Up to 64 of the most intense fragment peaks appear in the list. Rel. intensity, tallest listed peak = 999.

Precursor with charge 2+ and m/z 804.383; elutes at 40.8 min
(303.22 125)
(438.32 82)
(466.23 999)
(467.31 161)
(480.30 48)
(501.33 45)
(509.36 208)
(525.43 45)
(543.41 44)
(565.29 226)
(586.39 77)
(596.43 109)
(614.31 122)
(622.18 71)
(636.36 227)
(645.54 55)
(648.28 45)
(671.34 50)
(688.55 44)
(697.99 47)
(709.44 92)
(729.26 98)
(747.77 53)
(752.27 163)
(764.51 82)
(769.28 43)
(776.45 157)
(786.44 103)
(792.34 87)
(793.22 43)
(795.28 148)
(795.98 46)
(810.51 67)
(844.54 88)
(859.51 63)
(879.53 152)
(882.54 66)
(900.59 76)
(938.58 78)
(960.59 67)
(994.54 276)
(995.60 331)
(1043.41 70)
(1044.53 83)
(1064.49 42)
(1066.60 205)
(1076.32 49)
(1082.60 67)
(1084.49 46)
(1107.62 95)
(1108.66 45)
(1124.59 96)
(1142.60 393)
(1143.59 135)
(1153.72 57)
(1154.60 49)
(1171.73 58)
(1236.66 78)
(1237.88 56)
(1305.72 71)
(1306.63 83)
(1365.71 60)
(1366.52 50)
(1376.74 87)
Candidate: IEEELDDQAVYAGR 99%
Calculated monoisotopic mass: 1606.7475 Da; Intensity explained: 57%; Bonds covered: 11 of 13; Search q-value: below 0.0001; Source protein: Enolase (eno, U1F899); Protein positions: 405-418; Observed mass: 1606.751 Da
Interpreted peaks: {"303.22": "y(3)", "466.23": "y(4)", "467.31": "y(4) isotope", "501.33": "b(4)", "565.29": "y(5)", "586.39": "a(5)", "596.43": "b(5)-H2O", "614.31": "b(5)", "636.36": "y(6)", "729.26": "b(6)", "764.51": "y(7)", "795.28": "precursor-H2O++", "844.54": "b(7)", "879.53": "y(8)", "994.54": "y(9)", "1043.41": "b(9)", "1107.62": "y(10)", "1108.66": "y(10) isotope", "1124.59": "b(10)-H2O", "1142.60": "b(10)", "1143.59": "b(10) isotope", "1236.66": "y(11)", "1305.72": "b(11)", "1365.71": "y(12)", "1366.52": "y(12) isotope", "1376.74": "b(12)"}

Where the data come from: The sample material stems from Cutibacterium granulosum DSM 20700. The proteins underwent trypsin digestion. Fragmentation: CID; instrument: Orbitrap Fusion Lumos. The fragment scans are low resolution (about ±0.5 m/z).